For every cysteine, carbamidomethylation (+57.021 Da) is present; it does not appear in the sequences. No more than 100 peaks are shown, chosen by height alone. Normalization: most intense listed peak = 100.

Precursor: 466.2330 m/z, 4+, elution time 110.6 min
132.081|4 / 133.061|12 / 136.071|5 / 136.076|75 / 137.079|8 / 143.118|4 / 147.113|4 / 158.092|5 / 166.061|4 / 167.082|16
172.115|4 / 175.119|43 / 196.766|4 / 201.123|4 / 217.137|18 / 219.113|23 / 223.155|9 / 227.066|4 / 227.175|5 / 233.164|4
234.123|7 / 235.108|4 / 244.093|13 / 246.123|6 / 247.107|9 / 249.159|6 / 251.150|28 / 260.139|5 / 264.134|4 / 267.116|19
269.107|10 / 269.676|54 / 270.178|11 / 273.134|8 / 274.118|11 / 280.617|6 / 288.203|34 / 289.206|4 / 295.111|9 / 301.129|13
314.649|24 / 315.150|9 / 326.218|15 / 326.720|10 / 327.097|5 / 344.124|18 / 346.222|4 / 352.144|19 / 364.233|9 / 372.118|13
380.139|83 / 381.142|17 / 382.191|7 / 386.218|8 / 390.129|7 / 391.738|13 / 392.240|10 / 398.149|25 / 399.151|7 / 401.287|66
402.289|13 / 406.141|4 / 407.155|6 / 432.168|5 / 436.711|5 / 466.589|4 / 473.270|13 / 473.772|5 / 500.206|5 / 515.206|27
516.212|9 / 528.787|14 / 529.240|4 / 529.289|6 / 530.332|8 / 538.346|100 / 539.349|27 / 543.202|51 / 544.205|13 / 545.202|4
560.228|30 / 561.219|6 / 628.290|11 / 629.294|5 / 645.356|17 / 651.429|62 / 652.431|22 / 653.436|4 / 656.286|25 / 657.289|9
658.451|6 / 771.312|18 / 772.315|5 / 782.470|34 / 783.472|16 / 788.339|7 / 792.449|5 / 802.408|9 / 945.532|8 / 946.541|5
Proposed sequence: EMHYIDQYMLHLLR
P(correct): 0.99
Modified residues: none
Chemical formula: C84H128N22O22S2
Mass error: +0.7 ppm
Share of listed intensity explained: 71%
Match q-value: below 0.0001
Source protein: Isoleucine--tRNA ligase, mitochondrial (iars2, A0A8C4GS66)
Species: Dicentrarchus labrax
Order not fixed by the main ion series: E1-H3, Y4-Q7
Fragment ions: imm(Y) (136.076); imm(Y) M+1 (137.079); y1-NH3 (158.092); y1 (175.119); int(LH-CO) (223.155); int(LL) (227.175); int(DQ) (244.093); int(LH) (251.150); int(YM-CO) (267.116); int(MH) (269.107); y4^2+ (269.676); y4^2+ M+1 (270.178); int(HY-CO) (273.134); y2 (288.203); y2 M+1 (289.206); int(YM) (295.111); int(HY) (301.129); y5^2+ (326.218); y5^2+ M+1 (326.720); int(LHL) (364.233); b3-H2O (380.139); b3-H2O M+1 (381.142); int(MLH) (382.191); y6^2+ (391.738); y6^2+ M+1 (392.240); b3 (398.149); b3 M+1 (399.151); y3 (401.287); y3 M+1 (402.289); int(DQY) (407.155); int(MHY) (432.168); y7^2+ (473.270); y7^2+ M+1 (473.772); y8-NH3^2+ (528.787); int(HYID) (529.240); y8-NH3^2+ M+1 (529.289); y4 (538.346); y4 M+1 (539.349); b4-H2O (543.202); b4-H2O M+1 (544.205); y5 (651.429); y5 M+1 (652.431); y5 M+2 (653.436); b5-H2O (656.286); b5-H2O M+1 (657.289); b6-H2O (771.312); b6-H2O M+1 (772.315); y6 (782.470); y6 M+1 (783.472); y7 (945.532); y7 M+1 (946.541)

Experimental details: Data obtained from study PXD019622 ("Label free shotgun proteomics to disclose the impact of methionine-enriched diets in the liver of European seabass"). Organism of origin: Dicentrarchus labrax. The sample: material: liver; time: 85 days of feeding. The sample was digested using trypsin. Source instrument: Q Exactive.